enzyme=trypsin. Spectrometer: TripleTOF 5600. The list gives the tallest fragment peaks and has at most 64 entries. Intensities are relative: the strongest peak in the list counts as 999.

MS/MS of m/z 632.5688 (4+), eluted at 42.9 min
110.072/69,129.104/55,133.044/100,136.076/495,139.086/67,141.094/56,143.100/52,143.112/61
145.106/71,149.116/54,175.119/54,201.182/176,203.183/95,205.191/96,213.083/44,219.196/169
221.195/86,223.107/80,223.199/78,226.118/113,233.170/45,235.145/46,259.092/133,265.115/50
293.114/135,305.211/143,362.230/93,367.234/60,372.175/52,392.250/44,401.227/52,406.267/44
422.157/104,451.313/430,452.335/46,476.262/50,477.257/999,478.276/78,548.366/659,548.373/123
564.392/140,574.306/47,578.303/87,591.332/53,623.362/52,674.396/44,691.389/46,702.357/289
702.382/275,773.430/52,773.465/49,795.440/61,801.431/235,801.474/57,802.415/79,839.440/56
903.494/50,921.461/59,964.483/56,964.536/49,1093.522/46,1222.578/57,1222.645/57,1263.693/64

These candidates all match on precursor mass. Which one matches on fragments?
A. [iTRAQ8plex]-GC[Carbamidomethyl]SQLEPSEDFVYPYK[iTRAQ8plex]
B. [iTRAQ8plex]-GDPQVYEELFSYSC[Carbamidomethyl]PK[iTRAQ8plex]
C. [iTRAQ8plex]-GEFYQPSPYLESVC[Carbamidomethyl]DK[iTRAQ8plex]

B, [iTRAQ8plex]-GDPQVYEELFSYSC[Carbamidomethyl]PK[iTRAQ8plex].

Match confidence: near certain
Fragment matches:
y1 +K[iTRAQ8plex] 451.313
y2 +P 548.373
b1 +[iTRAQ8plex]-G 362.230
b2 +D 477.257
b3 +P 574.306
b4 +Q 702.357
b5 +V 801.431
b6 +Y 964.483
b7 +E 1093.522
b8 +E 1222.578
internal EEL 372.175
immonium C(cam) 133.044
immonium Y 136.076
whole tag 305.211